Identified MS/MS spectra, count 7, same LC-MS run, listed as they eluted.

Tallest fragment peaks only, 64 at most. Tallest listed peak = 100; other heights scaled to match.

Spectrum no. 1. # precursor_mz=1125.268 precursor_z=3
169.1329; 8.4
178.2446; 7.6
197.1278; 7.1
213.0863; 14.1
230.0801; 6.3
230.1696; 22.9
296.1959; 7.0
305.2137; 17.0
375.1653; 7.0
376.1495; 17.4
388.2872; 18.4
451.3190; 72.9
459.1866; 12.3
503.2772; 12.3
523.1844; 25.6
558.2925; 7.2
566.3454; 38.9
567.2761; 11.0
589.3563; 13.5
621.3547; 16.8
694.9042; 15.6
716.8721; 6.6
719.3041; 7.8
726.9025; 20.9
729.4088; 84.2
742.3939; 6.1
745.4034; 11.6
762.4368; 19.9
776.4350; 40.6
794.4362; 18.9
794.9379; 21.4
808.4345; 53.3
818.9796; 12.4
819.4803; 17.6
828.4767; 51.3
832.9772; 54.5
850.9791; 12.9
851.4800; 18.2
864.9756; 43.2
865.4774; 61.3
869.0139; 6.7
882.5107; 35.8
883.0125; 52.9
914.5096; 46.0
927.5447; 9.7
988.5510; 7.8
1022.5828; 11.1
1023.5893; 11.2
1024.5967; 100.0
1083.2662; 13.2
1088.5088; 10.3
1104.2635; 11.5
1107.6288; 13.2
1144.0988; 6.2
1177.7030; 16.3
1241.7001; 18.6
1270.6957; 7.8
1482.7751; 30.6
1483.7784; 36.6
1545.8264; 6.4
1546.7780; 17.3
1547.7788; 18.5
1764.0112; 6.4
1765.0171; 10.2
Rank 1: [+304.2071]-M[+15.9949]DLEK[+304.2071]PNYIVPDYM[+15.9949]PVVYDK[+304.2071]
Match confidence: confident
Taxon: Homo sapiens
Labelled peaks: {"y6": 1024.60, "y3": 729.41, "y1": 451.32, "b9 2+ M+1": 865.48, "b8 2+": 808.43, "y4": 828.48, "b10 2+": 914.51, "b9 2+": 864.98, "y2": 566.35, "y10-CH4SO M+1": 1483.78, "y10-CH4SO": 1482.78, "internal PDYM[+15.9949]": 523.18, "b7 2+": 726.90, "b5": 1241.70, "y10 M+1": 1547.78, "internal PDY": 376.15, "y10": 1546.78, "cleaved tag": 305.21, "b5 2+": 621.35, "b5-CH4SO": 1177.70, "internal PD": 213.09, "y7-CH4SO": 1107.63, "b2-CH4SO": 503.28, "b4-CH4SO": 745.40, "b2": 567.28, "b10-CH4SO M+1": 1765.02, "y5": 927.54, "internal VP-CO": 169.13, "y8-CH4SO": 1270.70, "internal PDYM[+15.9949]PV": 719.30, "internal VP": 197.13, "internal PNY": 375.17, "internal PVV": 296.20, "b10-CH4SO": 1764.01}

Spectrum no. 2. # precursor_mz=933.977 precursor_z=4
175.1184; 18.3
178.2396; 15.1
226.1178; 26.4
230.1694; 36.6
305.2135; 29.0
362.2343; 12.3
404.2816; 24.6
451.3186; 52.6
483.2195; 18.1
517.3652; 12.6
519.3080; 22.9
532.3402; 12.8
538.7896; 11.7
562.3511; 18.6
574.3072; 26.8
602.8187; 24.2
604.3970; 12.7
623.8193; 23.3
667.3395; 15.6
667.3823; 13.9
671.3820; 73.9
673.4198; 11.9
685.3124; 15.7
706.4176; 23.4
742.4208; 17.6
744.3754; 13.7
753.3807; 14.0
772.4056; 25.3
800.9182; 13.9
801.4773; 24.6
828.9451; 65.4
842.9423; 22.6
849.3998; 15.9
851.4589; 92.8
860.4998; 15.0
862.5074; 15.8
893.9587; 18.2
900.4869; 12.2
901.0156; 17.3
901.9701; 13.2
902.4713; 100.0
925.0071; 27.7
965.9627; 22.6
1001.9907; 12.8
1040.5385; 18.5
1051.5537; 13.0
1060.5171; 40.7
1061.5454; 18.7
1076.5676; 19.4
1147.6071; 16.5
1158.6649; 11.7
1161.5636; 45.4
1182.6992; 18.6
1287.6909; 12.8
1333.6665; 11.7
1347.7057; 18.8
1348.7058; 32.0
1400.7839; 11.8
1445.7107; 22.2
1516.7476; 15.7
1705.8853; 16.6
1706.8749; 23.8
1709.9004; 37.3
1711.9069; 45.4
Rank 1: [+304.2071]-VLSSC[+57.0215]PQAGEATLLAPSTEAGGGLTC[+57.0215]ASAPQGTLR
Match confidence: probable
Taxon: Homo sapiens
Labelled peaks: {"b5": 851.46, "y6": 671.38, "y11": 1161.56, "y10": 1060.52, "cleaved tag": 305.21, "b1": 404.28, "y20 2+": 965.96, "y15": 1445.71, "b7": 1076.57, "y1": 175.12, "internal PQAGE": 483.22, "y7": 742.42, "b8": 1147.61, "y16": 1516.75, "b3": 604.40, "b2": 517.37, "y9": 900.49, "b4-H2O": 673.42, "b10": 1333.67}

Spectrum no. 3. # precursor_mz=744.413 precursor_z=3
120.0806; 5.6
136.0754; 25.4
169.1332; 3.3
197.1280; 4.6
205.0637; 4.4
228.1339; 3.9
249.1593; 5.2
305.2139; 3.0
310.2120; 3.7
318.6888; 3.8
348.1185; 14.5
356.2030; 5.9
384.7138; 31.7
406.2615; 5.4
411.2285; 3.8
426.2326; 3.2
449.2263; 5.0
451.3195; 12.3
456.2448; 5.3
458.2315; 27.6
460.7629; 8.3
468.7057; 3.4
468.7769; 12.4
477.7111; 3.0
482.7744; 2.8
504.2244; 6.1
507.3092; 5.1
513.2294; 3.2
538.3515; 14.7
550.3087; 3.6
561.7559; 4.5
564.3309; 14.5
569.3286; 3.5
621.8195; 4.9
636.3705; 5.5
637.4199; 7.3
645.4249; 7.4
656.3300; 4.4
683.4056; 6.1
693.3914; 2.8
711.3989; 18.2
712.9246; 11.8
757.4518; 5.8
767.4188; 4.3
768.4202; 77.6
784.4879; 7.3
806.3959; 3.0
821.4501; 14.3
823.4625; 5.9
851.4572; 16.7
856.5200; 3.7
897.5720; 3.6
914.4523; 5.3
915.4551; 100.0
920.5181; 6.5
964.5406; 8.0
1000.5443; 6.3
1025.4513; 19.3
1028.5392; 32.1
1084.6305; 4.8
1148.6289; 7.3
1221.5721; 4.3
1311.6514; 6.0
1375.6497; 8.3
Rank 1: [+304.2071]-C[+57.0215]GSEDTAPVIIFVSK[+304.2071]
Match confidence: probable
Taxon: Homo sapiens
Labelled peaks: {"b7": 1025.45, "y2": 538.35, "y1": 451.32, "y3": 637.42, "y4": 784.49, "imm. F": 120.08, "b9": 1221.57, "y3-H2O 2+": 310.21, "y5": 897.57, "cleaved tag": 305.21}

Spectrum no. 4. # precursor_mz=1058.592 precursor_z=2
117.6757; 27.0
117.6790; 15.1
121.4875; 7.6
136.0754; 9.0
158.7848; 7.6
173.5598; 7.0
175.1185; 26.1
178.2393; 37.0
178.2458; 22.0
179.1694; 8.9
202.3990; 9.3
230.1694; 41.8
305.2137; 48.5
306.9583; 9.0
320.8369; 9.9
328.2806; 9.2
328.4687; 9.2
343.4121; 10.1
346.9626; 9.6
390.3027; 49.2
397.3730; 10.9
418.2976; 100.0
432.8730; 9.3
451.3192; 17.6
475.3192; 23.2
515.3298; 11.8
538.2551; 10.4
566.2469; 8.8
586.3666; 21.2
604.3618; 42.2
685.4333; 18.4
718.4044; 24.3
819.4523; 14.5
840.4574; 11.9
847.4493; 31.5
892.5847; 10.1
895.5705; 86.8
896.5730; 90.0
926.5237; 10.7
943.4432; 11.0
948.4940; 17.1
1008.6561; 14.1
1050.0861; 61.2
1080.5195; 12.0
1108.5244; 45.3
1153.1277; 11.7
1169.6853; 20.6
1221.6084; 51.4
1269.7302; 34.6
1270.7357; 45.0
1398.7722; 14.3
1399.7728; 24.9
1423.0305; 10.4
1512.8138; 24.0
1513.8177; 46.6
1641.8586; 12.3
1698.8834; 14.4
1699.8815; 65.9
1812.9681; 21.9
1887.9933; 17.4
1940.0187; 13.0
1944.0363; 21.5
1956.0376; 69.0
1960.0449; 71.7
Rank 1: [+304.2071]-LGENETC[+57.0215]IPIVAGIVAR
Match confidence: confident
Taxon: Homo sapiens
Labelled peaks: {"b1": 418.30, "y9 M+1": 896.57, "y9": 895.57, "p-NH3 2+": 1050.09, "b8": 1221.61, "a1": 390.30, "cleaved tag": 305.21, "b7": 1108.52, "y12 M+1": 1270.74, "b3": 604.36, "y12": 1269.73, "b5": 847.45, "y1": 175.12, "b4": 718.40, "y14": 1512.81, "b2": 475.32, "y6": 586.37, "y7": 685.43, "b6": 948.49, "a5": 819.45, "y16": 1698.88, "y13": 1398.77, "y10": 1008.66, "y15": 1641.86, "y5": 515.33}

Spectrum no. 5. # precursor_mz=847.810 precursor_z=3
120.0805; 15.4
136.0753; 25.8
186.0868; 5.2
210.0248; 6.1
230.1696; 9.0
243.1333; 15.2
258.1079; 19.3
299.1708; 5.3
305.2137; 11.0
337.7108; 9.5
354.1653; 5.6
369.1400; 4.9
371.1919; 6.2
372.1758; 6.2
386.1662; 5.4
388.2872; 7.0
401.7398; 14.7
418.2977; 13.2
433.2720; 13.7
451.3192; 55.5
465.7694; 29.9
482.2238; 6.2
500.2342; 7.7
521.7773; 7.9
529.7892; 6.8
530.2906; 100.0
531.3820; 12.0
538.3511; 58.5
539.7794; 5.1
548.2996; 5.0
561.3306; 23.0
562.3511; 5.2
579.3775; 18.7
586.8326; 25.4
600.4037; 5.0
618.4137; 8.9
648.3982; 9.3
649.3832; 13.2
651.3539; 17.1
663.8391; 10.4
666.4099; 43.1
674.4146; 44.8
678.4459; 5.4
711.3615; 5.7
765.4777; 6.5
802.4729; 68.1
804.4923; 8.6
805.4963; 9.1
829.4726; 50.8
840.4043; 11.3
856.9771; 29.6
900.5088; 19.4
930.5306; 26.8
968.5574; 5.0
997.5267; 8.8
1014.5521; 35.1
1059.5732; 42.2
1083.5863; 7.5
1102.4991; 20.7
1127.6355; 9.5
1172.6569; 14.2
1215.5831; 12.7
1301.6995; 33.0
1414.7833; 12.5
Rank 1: [+304.2071]-QQLQQELELLNAYQSK[+304.2071]
Match confidence: confident
Taxon: Homo sapiens
Labelled peaks: {"b4": 802.47, "y2": 538.35, "y1": 451.32, "y4": 829.47, "b3": 674.41, "y3": 666.41, "b6": 1059.57, "y6": 1014.55, "b8": 1301.70, "b5": 930.53, "imm. Y": 136.08, "b2": 561.33, "y5": 900.51, "internal QE": 258.11, "internal EL": 243.13, "b7": 1172.66, "b1": 433.27, "y3-NH3": 649.38, "b9": 1414.78, "cleaved tag": 305.21, "y7": 1127.64, "y3-H2O": 648.40, "y6-NH3": 997.53, "internal QELE": 500.23, "internal ELE": 372.18, "internal QEL": 371.19, "internal ELE-H2O": 354.17, "internal QQE": 386.17, "internal LNA": 299.17, "internal NA": 186.09}

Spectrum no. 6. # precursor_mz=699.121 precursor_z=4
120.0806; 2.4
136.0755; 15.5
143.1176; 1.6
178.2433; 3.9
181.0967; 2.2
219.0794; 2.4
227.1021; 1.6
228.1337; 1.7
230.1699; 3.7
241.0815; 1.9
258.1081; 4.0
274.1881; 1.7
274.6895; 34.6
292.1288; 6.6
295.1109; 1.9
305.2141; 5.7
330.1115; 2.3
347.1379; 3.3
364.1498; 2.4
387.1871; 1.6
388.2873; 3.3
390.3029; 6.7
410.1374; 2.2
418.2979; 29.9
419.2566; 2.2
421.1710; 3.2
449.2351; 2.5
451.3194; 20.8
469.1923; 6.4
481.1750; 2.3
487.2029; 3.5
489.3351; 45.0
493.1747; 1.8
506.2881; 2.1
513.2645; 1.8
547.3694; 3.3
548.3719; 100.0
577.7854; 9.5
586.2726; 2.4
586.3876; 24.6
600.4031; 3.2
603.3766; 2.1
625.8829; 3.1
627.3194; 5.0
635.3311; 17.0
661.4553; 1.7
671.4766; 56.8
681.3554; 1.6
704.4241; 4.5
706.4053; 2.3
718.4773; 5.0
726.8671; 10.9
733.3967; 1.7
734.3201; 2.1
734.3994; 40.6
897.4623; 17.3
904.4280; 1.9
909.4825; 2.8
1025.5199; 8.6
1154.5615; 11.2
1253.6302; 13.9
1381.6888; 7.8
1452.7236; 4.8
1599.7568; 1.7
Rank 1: [+304.2071]-NSEVYQEVQAM[+15.9949]FDTLGIPK[+304.2071]
Match confidence: confident
Taxon: Homo sapiens
Labelled peaks: {"y2": 548.37, "b4": 734.40, "y2 2+": 274.69, "y1": 451.32, "b5": 897.46, "b3": 635.33, "imm. Y": 136.08, "b8": 1253.63, "b7": 1154.56, "b6": 1025.52, "b9": 1381.69, "internal YQ": 292.13, "cleaved tag": 305.21, "y4": 718.48, "b10": 1452.72, "internal QE": 258.11, "internal QAM[+15.9949]": 347.14, "internal YQE": 421.17, "internal FDT": 364.15, "imm. F": 120.08, "internal AM[+15.9949]": 219.08, "internal AM[+15.9949]FD": 481.18, "a4": 706.41, "b1": 419.26, "internal M[+15.9949]FD": 410.14, "b2": 506.29, "internal M[+15.9949]F": 295.11, "b11": 1599.76, "internal VQ": 228.13, "y3": 661.46, "internal DTLG": 387.19}

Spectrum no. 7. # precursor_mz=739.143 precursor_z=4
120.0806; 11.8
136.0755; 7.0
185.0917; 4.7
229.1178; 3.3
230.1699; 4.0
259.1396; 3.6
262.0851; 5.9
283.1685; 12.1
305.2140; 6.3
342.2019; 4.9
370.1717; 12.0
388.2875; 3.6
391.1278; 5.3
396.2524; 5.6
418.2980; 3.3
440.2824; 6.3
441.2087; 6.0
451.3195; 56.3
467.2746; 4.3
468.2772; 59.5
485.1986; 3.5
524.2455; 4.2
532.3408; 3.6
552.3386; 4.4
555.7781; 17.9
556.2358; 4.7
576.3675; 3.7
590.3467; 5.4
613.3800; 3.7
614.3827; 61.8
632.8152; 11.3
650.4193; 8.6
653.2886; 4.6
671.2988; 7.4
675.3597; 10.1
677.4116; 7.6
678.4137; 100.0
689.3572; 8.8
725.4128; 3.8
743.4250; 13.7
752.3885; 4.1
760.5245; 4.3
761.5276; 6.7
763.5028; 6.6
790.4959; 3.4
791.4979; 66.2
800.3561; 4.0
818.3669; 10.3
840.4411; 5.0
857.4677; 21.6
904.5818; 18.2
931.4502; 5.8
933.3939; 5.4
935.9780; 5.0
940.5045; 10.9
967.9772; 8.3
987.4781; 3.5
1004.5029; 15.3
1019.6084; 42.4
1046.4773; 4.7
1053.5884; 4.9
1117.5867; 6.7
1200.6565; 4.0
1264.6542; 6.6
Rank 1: [+304.2071]-YPLIIDPSGQATEFIM[+15.9949]NEYK[+304.2071]
Match confidence: confident
Taxon: Homo sapiens
Labelled peaks: {"b3": 678.41, "b4": 791.50, "y2": 614.38, "b1": 468.28, "y1": 451.32, "b6": 1019.61, "y4": 857.47, "b5": 904.58, "y5": 1004.50, "y3": 743.43, "internal PSGQ": 370.17, "imm. F": 120.08, "y5-CH4SO": 940.50, "a3": 650.42, "y14 2+": 967.98, "imm. Y": 136.08, "y6": 1117.59, "y7": 1264.65, "a4": 763.50, "cleaved tag": 305.21, "a1": 440.28, "internal PSGQA": 441.21, "internal M[+15.9949]N": 262.09, "internal M[+15.9949]NE": 391.13, "y4-NH3": 840.44, "y14-CH4SO 2+": 935.98, "y6-CH4SO": 1053.59, "internal IID": 342.20, "internal PS": 185.09, "internal PLIID": 552.34, "y7-CH4SO": 1200.66, "y3-H2O": 725.41, "y5-NH3": 987.48, "internal ID": 229.12}

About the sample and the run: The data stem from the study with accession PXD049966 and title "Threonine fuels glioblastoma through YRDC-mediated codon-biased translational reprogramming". The sample analysed here came from Homo sapiens. The study asks how threonine and the tRNA t6A-modifying enzyme YRDC support elevated translation in glioblastoma stem cells. Proteomes of patient-derived glioblastoma stem cells grown in control or threonine-altered medium were compared using multiplexed TMTpro labelling. Cell pellets lysed in NP-40 buffer with protease and phosphatase inhibitors; 50 µg protein trypsin-digested, TMTpro labelled, fractionated, and analysed on an Orbitrap Fusion Lumos with MS2 acquisition. Experimental condition: strain: GSC456; material: glioblastoma stem cells; health: glioblastoma; fraction: 04. enzyme=trypsin. The peptide ions were fragmented by HCD; the mass spectrometer was Orbitrap Fusion Lumos.